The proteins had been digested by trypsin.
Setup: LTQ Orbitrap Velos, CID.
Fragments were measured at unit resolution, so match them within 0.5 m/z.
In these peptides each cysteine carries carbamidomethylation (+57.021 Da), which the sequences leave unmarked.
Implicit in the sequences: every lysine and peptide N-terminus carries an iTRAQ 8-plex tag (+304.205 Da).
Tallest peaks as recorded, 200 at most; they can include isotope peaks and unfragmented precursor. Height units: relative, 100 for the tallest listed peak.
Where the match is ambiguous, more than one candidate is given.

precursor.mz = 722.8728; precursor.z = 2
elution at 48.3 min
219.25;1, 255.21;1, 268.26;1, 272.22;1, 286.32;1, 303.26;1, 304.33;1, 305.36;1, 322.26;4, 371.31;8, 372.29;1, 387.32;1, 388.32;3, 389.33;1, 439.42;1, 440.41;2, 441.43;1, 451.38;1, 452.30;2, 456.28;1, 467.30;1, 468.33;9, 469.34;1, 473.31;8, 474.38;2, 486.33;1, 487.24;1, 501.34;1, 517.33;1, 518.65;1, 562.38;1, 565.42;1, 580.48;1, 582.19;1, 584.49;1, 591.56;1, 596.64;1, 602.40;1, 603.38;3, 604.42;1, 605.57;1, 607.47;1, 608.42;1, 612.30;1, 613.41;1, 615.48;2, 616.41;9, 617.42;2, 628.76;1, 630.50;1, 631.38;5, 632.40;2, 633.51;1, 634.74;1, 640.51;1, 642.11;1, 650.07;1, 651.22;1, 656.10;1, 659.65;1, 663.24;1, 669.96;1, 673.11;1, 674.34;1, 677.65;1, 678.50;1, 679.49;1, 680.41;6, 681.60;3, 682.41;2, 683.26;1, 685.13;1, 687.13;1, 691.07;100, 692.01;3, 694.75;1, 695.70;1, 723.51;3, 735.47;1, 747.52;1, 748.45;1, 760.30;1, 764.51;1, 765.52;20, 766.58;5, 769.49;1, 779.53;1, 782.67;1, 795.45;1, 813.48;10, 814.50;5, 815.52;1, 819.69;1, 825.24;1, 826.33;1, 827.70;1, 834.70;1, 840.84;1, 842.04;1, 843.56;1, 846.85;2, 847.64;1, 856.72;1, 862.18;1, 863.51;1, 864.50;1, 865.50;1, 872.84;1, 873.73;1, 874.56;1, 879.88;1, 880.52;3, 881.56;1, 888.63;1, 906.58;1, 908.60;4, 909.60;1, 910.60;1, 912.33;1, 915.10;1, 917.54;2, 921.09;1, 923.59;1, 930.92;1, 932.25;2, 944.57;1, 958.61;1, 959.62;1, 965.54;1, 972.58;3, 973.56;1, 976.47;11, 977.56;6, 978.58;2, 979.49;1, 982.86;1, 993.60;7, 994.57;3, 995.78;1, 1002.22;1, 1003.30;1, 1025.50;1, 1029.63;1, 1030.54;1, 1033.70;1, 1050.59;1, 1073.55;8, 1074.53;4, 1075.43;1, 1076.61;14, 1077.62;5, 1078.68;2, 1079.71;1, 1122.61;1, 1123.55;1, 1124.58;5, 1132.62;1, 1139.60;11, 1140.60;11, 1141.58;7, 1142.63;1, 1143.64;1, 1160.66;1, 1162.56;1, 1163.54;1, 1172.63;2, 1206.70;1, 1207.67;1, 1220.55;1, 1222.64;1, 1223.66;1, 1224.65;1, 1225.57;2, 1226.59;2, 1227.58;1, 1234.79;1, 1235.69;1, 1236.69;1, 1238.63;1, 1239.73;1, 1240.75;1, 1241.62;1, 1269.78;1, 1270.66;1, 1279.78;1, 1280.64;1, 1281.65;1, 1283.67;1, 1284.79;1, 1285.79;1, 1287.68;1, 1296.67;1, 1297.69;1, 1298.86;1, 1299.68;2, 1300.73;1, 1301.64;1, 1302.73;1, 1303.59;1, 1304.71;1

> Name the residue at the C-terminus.
R, that is, arginine.

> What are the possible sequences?
M(+15.99)LDYEGLQR, 99%

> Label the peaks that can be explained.
452.30,b1
473.31,y4
474.38,y4 M+1
680.41,b3
681.60,b3 M+1
765.52,y6
766.58,y6 M+1
880.52,y7
881.56,y7 M+1
972.58,b5
973.56,b5 M+1
976.47,y8-NH3
977.56,y8-NH3 M+1
993.60,y8
994.57,y8 M+1
1124.58,b7-H2O

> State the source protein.
Galactocerebrosidase (Galc, G3V6H1, Rattus norvegicus), residues 212 to 220.

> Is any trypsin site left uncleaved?
There are none.